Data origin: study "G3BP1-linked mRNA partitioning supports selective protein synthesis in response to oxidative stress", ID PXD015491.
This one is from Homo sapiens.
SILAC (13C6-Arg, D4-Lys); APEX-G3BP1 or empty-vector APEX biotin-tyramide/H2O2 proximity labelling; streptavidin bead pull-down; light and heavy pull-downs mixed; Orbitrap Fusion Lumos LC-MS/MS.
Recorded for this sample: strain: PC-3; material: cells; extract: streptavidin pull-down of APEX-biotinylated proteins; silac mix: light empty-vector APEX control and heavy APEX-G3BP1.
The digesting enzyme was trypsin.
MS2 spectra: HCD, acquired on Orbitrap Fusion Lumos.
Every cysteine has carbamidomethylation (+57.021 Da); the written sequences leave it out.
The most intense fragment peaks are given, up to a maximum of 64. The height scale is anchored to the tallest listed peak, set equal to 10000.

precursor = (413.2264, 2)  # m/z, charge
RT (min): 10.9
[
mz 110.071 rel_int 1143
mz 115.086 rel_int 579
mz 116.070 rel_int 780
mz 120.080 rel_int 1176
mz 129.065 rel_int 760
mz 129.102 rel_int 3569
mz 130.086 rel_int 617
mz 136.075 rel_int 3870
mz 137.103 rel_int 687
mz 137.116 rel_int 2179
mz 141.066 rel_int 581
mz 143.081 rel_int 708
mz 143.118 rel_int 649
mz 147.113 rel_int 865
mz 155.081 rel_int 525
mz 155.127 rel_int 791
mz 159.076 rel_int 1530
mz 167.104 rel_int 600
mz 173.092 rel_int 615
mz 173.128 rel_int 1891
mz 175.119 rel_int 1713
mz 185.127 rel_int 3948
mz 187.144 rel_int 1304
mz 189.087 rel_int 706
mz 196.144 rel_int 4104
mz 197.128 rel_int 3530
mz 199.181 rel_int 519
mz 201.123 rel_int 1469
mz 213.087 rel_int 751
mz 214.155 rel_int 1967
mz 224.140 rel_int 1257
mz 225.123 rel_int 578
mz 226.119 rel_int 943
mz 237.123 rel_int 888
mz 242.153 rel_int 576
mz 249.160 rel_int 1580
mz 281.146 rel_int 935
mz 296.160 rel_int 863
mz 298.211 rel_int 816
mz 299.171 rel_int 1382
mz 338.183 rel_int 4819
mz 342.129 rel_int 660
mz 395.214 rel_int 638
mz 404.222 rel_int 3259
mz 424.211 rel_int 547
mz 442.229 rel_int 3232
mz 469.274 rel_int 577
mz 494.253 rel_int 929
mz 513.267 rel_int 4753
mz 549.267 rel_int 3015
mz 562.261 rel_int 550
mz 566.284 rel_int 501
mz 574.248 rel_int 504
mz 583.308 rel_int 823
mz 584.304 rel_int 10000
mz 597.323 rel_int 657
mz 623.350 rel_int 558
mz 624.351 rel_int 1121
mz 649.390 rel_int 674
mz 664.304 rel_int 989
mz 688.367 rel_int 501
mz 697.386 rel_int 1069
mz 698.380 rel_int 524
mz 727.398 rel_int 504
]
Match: VSPTGAAGR[+10.0083]
Probability correct: 45%
Close rivals: none
Measured neutral mass: 824.438 Da
Identified fragments: 185.127 -> y1, 224.140 -> y2-H2O, 225.123 -> y2-NH3, 296.160 -> y3-NH3, 404.222 -> p-H2O++, 442.229 -> b5, 513.267 -> b6, 584.304 -> b7